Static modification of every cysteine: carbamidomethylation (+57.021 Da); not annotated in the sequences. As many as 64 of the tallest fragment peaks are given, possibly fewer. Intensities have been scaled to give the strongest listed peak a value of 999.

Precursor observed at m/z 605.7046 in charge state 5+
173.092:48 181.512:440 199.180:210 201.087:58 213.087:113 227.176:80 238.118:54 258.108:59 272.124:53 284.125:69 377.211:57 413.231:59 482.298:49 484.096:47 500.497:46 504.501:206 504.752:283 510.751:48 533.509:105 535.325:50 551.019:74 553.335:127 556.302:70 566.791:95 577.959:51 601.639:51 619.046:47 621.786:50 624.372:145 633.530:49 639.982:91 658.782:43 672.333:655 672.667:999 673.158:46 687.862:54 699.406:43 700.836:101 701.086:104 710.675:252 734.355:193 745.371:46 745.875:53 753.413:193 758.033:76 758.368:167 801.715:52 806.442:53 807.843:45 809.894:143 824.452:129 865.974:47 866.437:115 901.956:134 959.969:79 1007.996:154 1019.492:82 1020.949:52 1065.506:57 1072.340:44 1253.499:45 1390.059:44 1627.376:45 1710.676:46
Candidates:
#1 LLGPTAAEAADPDALEDNKLGCFVHMLR [almost certain, 99%]
Modified residues: only the fixed ones | Chemical formula: C131H210N36O42S2 | Theoretical neutral mass: 3023.4845 Da | Share of listed intensity explained: 67% | Backbone bonds with an ion: 17 of 27 | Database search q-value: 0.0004 | Protein: DAAF9 N-terminal domain-containing protein (CHLRE_11g467556v5, A0A2K3D7A4) | Residues: 107-134 | Protein's organism: Chlamydomonas reinhardtii | Neutral mass: 3023.487 Da | Stretches of unproven order: G3-T5, N18-K19, G21-V24, H25-R28
Peak identities: [(173.092, "internal TA"), (199.180, "a2"), (201.087, "internal AE"), (213.087, "internal DP"), (227.176, "b2"), (258.108, "internal AAD"), (272.124, "internal AAE"), (284.125, "internal ADP"), (482.298, "b5"), (535.325, "b6-H2O"), (553.335, "b6"), (556.302, "y4"), (566.791, "y9++"), (577.959, "y14+++"), (601.639, "y15+++"), (624.372, "b7"), (639.982, "y16+++"), (672.333, "y17+++"), (672.667, "y17+++ isotope"), (687.862, "y11++"), (710.675, "y18+++"), (734.355, "y19+++"), (745.371, "y12++"), (745.875, "y12++ isotope"), (753.413, "b8"), (758.033, "y20+++"), (758.368, "y20+++ isotope"), (806.442, "b9-H2O"), (809.894, "y13++"), (824.452, "b9"), (866.437, "y14++"), (901.956, "y15++"), (1007.996, "y17++"), (1019.492, "y8"), (1065.506, "y18++")]

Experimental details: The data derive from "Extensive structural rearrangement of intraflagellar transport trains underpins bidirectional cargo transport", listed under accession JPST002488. Sample origin: Chlamydomonas reinhardtii. Deciliated cilia cross-linked in situ with 1 mM DSSO, acetone precipitated, reduced, alkylated, digested with trypsin/LysC, C18 desalted, fractionated by Superdex 30 size exclusion chromatography; Orbitrap Eclipse LC-MS with FAIMS at several compensation voltages. Sample conditions: strain: CC-4422 (dhc1b-3, mt+); genotype: dhc1b-3 temperature-sensitive dynein-2 heavy chain mutant; material: cilia; treatment: 34 °C for 10 hours, in situ DSSO cross-linking; medium: Tris-acetate-phosphate (TAP); extract: DSSO cross-linked peptides, size exclusion chromatography fraction; fraction: SEC A4. Enzyme: trypsin. The experiment used Orbitrap Eclipse as its mass spectrometer.